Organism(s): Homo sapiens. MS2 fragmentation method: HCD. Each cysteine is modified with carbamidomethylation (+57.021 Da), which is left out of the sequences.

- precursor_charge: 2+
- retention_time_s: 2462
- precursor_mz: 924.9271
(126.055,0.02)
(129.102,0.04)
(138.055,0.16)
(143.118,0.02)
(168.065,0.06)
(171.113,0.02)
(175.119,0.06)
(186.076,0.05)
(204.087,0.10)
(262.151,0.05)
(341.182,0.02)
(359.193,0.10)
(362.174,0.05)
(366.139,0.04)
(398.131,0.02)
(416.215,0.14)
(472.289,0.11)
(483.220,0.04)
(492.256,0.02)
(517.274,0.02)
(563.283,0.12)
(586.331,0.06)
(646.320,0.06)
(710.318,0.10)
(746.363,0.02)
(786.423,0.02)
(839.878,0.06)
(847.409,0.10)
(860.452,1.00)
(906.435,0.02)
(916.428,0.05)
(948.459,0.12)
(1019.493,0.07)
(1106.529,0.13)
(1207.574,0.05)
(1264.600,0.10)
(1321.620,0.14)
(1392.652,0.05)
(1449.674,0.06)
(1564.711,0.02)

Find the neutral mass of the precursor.
That works out to 1847.840 Da: (m/z − 1.00728) × 2.

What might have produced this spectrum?
GLNN(+0.98)GAGGTSATTCNPLSR (confidence 0.95)

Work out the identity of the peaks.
[(143.118, "a(2)"), (171.113, "b(2)"), (175.119, "y(1)"), (262.151, "y(2)"), (472.289, "y(4)"), (586.331, "y(5)"), (746.363, "y(6)"), (839.878, "y(17)^2"), (847.409, "y(7)"), (948.459, "y(8)"), (1019.493, "y(9)"), (1106.529, "y(10)"), (1207.574, "y(11)"), (1264.600, "y(12)"), (1321.620, "y(13)"), (1392.652, "y(14)"), (1449.674, "y(15)"), (1564.711, "y(16)")]

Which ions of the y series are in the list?
y1, y2, y4, y5, y6, y7, y8, y9, y10, y11, y12, y13, y14, y15, y16 and y17.

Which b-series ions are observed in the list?
b2.

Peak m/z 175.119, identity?
At m/z 175.119 the ion is y(1), which denotes the last residue (R), charge 1+.